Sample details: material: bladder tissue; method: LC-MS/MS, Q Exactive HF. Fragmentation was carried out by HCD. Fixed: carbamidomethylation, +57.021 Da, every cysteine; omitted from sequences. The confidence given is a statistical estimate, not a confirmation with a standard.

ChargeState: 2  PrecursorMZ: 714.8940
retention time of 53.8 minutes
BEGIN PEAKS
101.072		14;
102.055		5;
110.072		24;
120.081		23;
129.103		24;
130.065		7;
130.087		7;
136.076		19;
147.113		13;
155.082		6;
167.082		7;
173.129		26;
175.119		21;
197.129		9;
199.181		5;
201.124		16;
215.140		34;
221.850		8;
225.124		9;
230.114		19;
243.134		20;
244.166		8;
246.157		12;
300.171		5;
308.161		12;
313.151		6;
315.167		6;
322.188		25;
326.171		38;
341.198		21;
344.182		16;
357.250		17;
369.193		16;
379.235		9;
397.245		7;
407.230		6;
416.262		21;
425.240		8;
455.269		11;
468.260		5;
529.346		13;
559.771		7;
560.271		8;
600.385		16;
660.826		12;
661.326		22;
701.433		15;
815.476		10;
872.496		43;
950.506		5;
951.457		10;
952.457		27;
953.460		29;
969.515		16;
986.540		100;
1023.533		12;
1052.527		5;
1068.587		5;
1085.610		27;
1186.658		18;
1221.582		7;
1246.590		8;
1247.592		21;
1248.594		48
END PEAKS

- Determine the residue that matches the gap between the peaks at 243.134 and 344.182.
  Between the peaks lies a gap of 101.048, matching threonine (T), for which the residue mass is 101.048.

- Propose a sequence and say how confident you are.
  1) ELTVNGNTALGIAR (0.99)

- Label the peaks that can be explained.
  - a1, 102.055
- internal TV-CO, 173.129
- y1, 175.119
- internal TV, 201.124
- a2, 215.140
- b2-H2O, 225.124
- b2, 243.134
- y2, 246.157
- internal TVN, 315.167
- b3-H2O, 326.171
- b3, 344.182
- y4, 416.262
- b4-H2O, 425.240
- y5, 529.346
- y6, 600.385
- y7, 701.433
- y8, 815.476
- y9, 872.496
- y10-NH3, 969.515
- y10, 986.540
- y11-NH3, 1068.587
- y11, 1085.610
- y12, 1186.658

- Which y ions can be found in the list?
  y1, y2, y4, y5, y6, y7, y8, y9, y10, y11 and y12.

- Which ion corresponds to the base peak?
  The peak at m/z 986.540 is assigned to y10, which represents the last 10 residues (NGNTALGIAR), charge 1+.